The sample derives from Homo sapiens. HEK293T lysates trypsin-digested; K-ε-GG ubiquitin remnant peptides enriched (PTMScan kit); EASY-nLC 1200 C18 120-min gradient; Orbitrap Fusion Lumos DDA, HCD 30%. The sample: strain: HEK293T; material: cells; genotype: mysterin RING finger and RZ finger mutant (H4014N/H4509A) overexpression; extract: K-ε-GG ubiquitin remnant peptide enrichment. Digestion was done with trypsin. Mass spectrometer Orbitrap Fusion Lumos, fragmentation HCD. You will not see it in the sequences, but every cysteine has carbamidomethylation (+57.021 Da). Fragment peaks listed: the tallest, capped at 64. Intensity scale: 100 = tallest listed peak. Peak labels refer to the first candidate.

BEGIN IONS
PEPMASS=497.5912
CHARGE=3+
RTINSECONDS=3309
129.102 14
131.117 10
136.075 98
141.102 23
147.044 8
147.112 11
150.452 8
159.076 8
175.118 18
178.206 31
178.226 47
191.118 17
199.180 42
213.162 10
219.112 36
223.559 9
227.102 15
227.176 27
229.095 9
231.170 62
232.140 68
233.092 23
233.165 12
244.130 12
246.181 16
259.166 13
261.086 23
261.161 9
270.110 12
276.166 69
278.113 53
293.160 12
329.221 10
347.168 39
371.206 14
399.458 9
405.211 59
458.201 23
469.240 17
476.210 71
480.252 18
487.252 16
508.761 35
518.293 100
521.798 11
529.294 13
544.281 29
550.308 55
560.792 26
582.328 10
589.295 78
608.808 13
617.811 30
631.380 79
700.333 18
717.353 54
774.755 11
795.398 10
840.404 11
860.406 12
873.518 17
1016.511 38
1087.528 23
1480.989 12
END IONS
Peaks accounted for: y1+ +R at 175.118, y2+ +T at 276.166, y3+ +E at 405.211, y4+ +L at 518.293, y5+ +L at 631.380, y6+ +K(+114.04) at 873.518, y8++ +PE at 550.308, b2+ +YN at 278.113, b6+ at 860.406, b2-NH3+ at 261.086, int(PEK(+114.04)) at 469.240, int(PEK(+114.04)L) at 582.328, Imm-Y at 136.075
Best candidate: YNNPEK(+114.04)LLETR (99%)
Mods: a diglycine remnant of ubiquitin on K6; Elemental formula: C64H103N19O22; Mass error: -0.5 ppm; Explained intensity: 34%; Bond coverage: 8 of 10; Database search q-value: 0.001; Neutral mass: 1489.752 Da; Order taken from the database: Y1-N2, P4-E5